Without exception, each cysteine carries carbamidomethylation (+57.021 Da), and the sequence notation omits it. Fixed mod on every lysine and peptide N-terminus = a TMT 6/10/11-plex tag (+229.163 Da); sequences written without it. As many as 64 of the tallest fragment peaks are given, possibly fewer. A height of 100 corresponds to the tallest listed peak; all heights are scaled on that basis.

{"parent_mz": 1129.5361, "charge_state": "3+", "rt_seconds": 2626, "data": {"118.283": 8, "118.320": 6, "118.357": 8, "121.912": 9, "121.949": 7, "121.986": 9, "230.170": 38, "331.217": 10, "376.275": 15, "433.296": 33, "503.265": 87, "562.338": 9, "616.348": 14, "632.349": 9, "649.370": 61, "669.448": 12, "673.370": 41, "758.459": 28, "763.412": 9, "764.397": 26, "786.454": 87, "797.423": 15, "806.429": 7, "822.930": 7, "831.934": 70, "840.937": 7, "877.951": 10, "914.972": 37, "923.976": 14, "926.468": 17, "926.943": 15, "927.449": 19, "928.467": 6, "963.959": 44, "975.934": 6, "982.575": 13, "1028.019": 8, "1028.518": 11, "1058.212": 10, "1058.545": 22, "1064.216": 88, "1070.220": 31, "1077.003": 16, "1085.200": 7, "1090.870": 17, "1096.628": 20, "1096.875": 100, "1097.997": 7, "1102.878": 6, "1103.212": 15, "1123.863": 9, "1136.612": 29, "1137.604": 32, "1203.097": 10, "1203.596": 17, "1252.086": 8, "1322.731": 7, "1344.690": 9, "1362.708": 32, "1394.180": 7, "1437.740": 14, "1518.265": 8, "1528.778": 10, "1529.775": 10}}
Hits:
1) TGDLGIPVNPEDRS[Phospho]PS[Phospho]PEPIYNSEGK (confidence 99%)
Mods: phosphorylation on S14 and phosphorylation on S16; Molecular formula: C135[13C]8H228N34[15N]2O54P2; Theoretical neutral mass: 3385.5886 Da; Error: -0.6 ppm; Share of listed intensity explained: 61%; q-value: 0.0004; From protein: Branchpoint-bridging protein (sf1, A0A0R4IBT0); Protein positions: 139-164; Protein's organism: Danio rerio; Precursor neutral mass: 3385.586 Da; Residues whose order the peaks leave open: G2-D3, P7-V8, N9-D12, S14-S16, P17-E18, P19-I20
Peaks accounted for:
mz,ion
230.17,tag ion
331.22,b1
376.28,y1
433.30,y2
503.27,b3
562.34,y3
616.35,b4
632.35,y4-NH3
649.37,y4
673.37,b5
758.46,a6
763.41,y5
786.45,b6
797.42,b13++
831.93,b14-H3PO4++
926.47,y6
963.96,b16-H3PO4++
982.58,b8
1077.00,b18-H3PO4++
1096.88,p-H3PO4+++
1123.86,p-NH3+++
1136.61,y8
1252.09,y20-H3PO4++
1344.69,y10-H2O
1362.71,y10
1437.74,b12
1528.78,y12-H3PO4
1529.78,y12-H3PO4 iso1

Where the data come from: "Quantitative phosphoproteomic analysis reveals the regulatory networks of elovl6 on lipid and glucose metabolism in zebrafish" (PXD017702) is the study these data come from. The sample derives from Danio rerio. Experimental condition: material: liver; extract: IMAC phosphopeptide enrichment; tmt mix: wild type and elovl6 knockout livers. Protein digestion was performed with trypsin. The spectra come from Q Exactive Plus, and fragmentation was by HCD.